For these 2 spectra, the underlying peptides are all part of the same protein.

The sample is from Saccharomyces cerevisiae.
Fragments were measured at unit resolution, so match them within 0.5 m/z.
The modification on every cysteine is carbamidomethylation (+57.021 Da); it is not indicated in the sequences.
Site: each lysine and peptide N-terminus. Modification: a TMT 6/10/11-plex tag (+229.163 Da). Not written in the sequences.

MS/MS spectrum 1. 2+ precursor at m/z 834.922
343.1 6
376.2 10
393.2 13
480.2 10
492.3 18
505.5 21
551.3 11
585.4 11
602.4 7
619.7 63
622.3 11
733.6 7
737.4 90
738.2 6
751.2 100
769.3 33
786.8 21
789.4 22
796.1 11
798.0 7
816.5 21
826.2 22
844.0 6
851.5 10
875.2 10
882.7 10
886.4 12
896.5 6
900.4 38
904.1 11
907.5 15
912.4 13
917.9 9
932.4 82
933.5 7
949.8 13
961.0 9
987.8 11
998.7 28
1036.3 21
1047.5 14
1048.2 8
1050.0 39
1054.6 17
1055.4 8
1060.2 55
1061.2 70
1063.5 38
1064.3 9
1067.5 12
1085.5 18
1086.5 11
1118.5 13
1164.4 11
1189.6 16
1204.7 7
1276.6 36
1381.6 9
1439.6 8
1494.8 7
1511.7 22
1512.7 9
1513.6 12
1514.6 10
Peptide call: YSAADVACWGALR
Confidence in the match: very high
Labelled peaks:
* 393.2 = b1
* 480.2 = b2
* 551.3 = b3
* 602.4 = y5
* 622.3 = b4
* 737.4 = b5
* 738.2 = b5 13C
* 826.2 = prec-H2O++
* 907.5 = b7
* 932.4 = y8
* 933.5 = y8 13C
* 1047.5 = y9
* 1067.5 = b8
* 1118.5 = y10
* 1189.6 = y11
* 1276.6 = y12
* 1381.6 = b11
* 1494.8 = b12

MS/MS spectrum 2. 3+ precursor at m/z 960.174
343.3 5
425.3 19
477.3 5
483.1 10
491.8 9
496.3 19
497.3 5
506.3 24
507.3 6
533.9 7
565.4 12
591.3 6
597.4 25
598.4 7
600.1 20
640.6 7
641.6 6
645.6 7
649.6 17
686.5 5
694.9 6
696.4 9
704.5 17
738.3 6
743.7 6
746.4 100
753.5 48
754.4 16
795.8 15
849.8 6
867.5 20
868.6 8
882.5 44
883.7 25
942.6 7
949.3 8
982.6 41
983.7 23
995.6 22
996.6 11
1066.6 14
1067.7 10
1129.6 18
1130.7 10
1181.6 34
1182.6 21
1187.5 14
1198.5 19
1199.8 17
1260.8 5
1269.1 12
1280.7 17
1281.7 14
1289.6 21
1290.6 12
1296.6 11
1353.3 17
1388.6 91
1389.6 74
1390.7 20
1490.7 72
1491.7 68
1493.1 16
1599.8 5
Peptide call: IYPTYDFCVPIVDAIEGVTHALR
Confidence in the match: very high
Labelled peaks:
* 343.3 = b1
* 491.8 = b6++ or y14-H2O+++
* 496.3 = y4
* 497.3 = y4 13C
* 506.3 = b2
* 507.3 = b2 13C
* 533.9 = y10++
* 565.4 = b7++
* 591.3 = y11++
* 597.4 = y5
* 598.4 = y5 13C
* 686.5 = b4-H2O
* 694.9 = b9++
* 696.4 = y6
* 704.5 = b4
* 753.5 = y7
* 754.4 = y7 13C
* 795.8 = y15++
* 849.8 = b12++
* 867.5 = b5
* 868.6 = b5 13C
* 882.5 = y8
* 883.7 = y8 13C
* 942.6 = b14++
* 949.3 = y17++
* 982.6 = b6
* 983.7 = b6 13C
* 995.6 = y9
* 996.6 = y9 13C
* 1066.6 = y10
* 1067.7 = y10 13C
* 1129.6 = b7
* 1130.7 = b7 13C
* 1181.6 = y11
* 1182.6 = y11 13C
* 1187.5 = y21++
* 1260.8 = b20++
* 1269.1 = y22++
* 1280.7 = y12
* 1281.7 = y12 13C
* 1289.6 = b8
* 1290.6 = b8 13C
* 1296.6 = b21++
* 1388.6 = b9
* 1389.6 = b9 13C
* 1490.7 = y14
* 1491.7 = y14 13C

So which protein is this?
Glutamate--tRNA ligase, cytoplasmic (GUS1, P46655).

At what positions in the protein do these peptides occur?
YSAADVACWGALR (117-129), IYPTYDFCVPIVDAIEGVTHALR (378-400).

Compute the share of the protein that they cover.
Sequence coverage is 5% (36 of 708 residues).